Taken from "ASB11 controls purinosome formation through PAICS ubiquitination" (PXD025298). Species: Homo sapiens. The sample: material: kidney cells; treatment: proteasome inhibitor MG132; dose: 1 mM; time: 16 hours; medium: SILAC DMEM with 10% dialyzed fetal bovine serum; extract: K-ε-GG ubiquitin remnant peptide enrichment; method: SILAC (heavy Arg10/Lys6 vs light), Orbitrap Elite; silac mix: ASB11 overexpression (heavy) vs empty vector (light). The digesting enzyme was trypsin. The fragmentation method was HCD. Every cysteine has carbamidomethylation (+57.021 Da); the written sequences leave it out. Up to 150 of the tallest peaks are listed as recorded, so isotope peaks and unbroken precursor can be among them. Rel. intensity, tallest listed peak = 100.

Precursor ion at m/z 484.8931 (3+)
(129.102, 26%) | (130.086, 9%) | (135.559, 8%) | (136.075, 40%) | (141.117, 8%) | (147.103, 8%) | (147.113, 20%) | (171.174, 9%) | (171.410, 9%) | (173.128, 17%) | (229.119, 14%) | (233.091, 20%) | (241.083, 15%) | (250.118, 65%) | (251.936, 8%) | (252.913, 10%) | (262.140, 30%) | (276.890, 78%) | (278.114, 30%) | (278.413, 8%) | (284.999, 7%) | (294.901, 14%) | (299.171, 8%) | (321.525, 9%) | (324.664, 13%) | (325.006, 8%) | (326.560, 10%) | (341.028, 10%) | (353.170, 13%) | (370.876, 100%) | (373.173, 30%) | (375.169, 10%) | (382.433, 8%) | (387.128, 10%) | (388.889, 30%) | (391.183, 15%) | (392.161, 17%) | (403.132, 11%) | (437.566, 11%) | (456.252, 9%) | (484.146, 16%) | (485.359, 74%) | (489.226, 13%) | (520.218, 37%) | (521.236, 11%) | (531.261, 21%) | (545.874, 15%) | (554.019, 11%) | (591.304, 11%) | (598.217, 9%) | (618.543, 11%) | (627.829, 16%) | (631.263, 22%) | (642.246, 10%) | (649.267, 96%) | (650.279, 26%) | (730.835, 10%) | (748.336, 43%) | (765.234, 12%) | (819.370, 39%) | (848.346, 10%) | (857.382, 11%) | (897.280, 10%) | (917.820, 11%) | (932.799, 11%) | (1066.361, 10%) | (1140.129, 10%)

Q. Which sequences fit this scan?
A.
1) NYNK[GG]AVEEEDK | 99%

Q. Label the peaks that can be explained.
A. y1-H2O at 129.102, y1-NH3 at 130.086, Imm-Y at 136.075, y1 at 147.113, internal-VE at 229.119, a2 at 250.118, y2 at 262.140, b2 at 278.114, b5^2 at 353.170, y3-H2O at 373.173, y3 at 391.183, b3 at 392.161, y8^2 at 531.261, y5-H2O at 631.263, y5 at 649.267, y5 isotope at 650.279, y6 at 748.336, y7 at 819.370